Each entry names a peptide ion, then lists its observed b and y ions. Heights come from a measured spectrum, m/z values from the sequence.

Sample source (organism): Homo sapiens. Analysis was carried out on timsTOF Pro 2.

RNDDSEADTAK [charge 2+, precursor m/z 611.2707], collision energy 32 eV
319.20 = 87 = y3; 386.18 = 38 = b3; 501.21 = 100 = b4;
505.26 = 57 = y5; 588.24 = 18 = b5; 717.28 = 83 = b6;
721.34 = 87 = y7; 788.32 = 43 = b7; 836.36 = 17 = y8;
903.34 = 68 = b8; 1004.39 = 77 = b9; 1075.43 = 22 = b10

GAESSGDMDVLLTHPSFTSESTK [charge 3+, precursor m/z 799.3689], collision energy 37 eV
258.11 = 72 = b3; 335.19 = 57 = y3; 345.14 = 32 = b4;
432.17 = 16 = b5; 489.19 = 15 = b6; 551.27 = 59 = y5;
560.77 = 55 = y10++; 604.22 = 16 = b7; 611.29 = 50 = y11++;
652.31 = 16 = y6; 667.83 = 97 = y12++; 724.38 = 58 = y13++;
735.26 = 64 = b8; 773.91 = 14 = y14++; 799.36 = 36 = b16++;
799.38 = 58 = y7; 831.42 = 74 = y15++; 886.42 = 55 = y8;
896.94 = 51 = y16++; 954.46 = 28 = y17++; 982.97 = 34 = y18++;
983.47 = 100 = y9; 1026.48 = 73 = y19++; 1070.00 = 73 = y20++;
1120.53 = 57 = y10; 1134.52 = 57 = y21++; 1175.52 = 31 = b12;
1221.57 = 28 = y11; 1334.66 = 15 = y12

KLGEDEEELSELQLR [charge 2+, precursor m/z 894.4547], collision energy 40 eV
242.19 = 61 = b2; 288.20 = 100 = y2; 416.26 = 39 = y3;
428.25 = 73 = b4; 529.35 = 18 = y4; 543.28 = 64 = b5;
658.39 = 79 = y5; 745.42 = 98 = y6; 801.36 = 46 = b7;
858.50 = 20 = y7; 930.41 = 84 = b8; 1546.72 = 71 = y13

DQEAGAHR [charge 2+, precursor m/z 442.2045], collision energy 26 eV
244.09 = 62 = b2; 373.14 = 74 = b3; 383.21 = 46 = y3;
440.24 = 38 = y4; 511.27 = 100 = y5; 572.23 = 67 = b6;
640.32 = 55 = y6; 709.29 = 33 = b7

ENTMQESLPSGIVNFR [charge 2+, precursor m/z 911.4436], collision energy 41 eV
345.14 = 61 = b3; 436.23 = 61 = y3; 476.18 = 16 = b4;
535.30 = 29 = y4; 604.24 = 14 = b5; 648.38 = 33 = y5;
705.40 = 16 = y6; 733.28 = 35 = b6; 792.44 = 29 = y7;
820.31 = 51 = b7; 889.49 = 100 = y8; 933.40 = 43 = b8;
1089.61 = 16 = y10; 1174.50 = 75 = b11; 1218.65 = 35 = y11

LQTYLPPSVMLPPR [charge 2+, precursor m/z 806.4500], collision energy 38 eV
343.20 = 66 = b3; 369.22 = 100 = y3; 482.31 = 91 = y4;
506.26 = 45 = b4; 613.35 = 39 = y5; 619.34 = 66 = b5;
799.45 = 79 = y7; 896.50 = 86 = y8; 993.55 = 18 = y9;
1269.70 = 59 = y11

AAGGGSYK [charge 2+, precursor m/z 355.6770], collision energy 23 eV
310.18 = 34 = y2; 397.21 = 21 = y3; 401.18 = 11 = b6;
454.23 = 22 = y4; 511.25 = 42 = y5; 568.27 = 100 = y6;
639.31 = 31 = y7

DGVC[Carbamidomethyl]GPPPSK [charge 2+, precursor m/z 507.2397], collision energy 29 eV
234.14 = 18 = y2; 272.12 = 16 = b3; 331.20 = 44 = y3;
428.25 = 71 = y4; 432.15 = 5 = b4; 489.18 = 19 = b5;
525.30 = 63 = y5; 582.32 = 100 = y6; 586.23 = 6 = b6;
683.28 = 14 = b7; 742.36 = 42 = y7; 780.33 = 25 = b8;
841.42 = 11 = y8; 867.37 = 17 = b9

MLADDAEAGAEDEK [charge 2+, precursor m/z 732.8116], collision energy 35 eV
245.13 = 23 = b2; 276.16 = 93 = y2; 316.17 = 44 = b3;
391.18 = 26 = y3; 431.20 = 14 = b4; 520.22 = 26 = y4;
546.22 = 26 = b5; 591.26 = 62 = y5; 648.28 = 24 = y6;
719.32 = 57 = y7; 746.30 = 45 = b7; 817.34 = 44 = b8;
848.36 = 100 = y8; 874.36 = 29 = b9; 919.40 = 26 = y9;
1034.43 = 27 = y10; 1149.45 = 27 = y11; 1220.49 = 35 = y12